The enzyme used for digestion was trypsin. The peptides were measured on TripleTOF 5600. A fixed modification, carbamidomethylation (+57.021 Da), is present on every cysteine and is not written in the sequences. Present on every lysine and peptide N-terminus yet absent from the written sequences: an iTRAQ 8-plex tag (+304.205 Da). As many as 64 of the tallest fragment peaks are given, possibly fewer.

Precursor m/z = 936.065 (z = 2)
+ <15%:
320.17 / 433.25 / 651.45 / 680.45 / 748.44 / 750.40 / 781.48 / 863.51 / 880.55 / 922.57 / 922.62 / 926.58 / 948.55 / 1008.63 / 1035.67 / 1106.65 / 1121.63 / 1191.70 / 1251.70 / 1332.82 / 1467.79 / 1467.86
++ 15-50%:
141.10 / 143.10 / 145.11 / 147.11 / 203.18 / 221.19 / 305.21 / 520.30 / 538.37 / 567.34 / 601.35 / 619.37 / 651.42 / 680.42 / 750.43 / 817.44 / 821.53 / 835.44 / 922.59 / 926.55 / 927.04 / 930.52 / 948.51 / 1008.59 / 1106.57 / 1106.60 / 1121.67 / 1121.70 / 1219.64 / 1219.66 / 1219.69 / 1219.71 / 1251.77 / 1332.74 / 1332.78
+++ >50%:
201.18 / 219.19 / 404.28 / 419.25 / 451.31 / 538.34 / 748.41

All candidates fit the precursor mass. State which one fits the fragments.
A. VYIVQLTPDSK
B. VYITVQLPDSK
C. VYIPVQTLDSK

VYITVQLPDSK, listed as B.

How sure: 0.98
Matched peaks:
- 538.34: y2
- 451.31: y1
- 404.28: b1
- 750.43: y4
- 1008.59: b6
- 305.21: intact tag
- 567.34: b2
- 1121.70: b7
- 680.42: b3
- 927.04: parent-H2O^2+
- 863.51: y5
- 1191.70: y8
- 880.55: b5
- 781.48: b4
- 1467.86: y10
Probable second peptide in the scan: NTVESITGIISK [z=2] - b2 520.30, b3 619.37, b4 748.41, y5 821.53, y6 922.59, y7 1035.67, b8 1106.60